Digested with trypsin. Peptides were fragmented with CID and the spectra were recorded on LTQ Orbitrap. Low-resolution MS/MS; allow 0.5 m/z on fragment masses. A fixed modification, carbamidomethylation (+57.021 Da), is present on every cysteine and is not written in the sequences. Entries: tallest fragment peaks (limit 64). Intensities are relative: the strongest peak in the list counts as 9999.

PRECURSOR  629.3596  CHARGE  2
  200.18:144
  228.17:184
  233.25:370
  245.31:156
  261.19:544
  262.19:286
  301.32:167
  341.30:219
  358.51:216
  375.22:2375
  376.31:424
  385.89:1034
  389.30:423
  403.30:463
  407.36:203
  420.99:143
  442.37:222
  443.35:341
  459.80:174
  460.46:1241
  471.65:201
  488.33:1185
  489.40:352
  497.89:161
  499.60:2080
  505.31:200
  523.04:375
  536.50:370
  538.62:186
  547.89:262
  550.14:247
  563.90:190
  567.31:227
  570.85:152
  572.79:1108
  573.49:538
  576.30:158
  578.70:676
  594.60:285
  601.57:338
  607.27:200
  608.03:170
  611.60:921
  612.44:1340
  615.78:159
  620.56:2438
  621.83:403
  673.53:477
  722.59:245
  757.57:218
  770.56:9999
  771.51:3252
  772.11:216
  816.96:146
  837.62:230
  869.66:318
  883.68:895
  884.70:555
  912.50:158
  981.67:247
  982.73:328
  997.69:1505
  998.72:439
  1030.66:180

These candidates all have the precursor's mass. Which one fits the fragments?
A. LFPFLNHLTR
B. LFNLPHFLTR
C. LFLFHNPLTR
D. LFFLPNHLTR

The answer is B, LFNLPHFLTR.

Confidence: 0.99
Explained peaks: 389.30 = y3; 536.50 = y4; 673.53 = y5; 770.56 = y6; 385.89 = y6^2; 883.68 = y7; 442.37 = y7^2; 997.69 = y8; 499.60 = y8^2; 572.79 = y9^2; 261.19 = b2; 375.22 = b3; 488.33 = b4; 722.59 = b6; 869.66 = b7; 982.73 = b8; 567.31 = b5-H2O; 233.25 = a2; 460.46 = a4; 620.56 = precursor-H2O^2; 376.31 = b3+i; 489.40 = b4+i; 771.51 = y6+i; 884.70 = y7+i; 998.72 = y8+i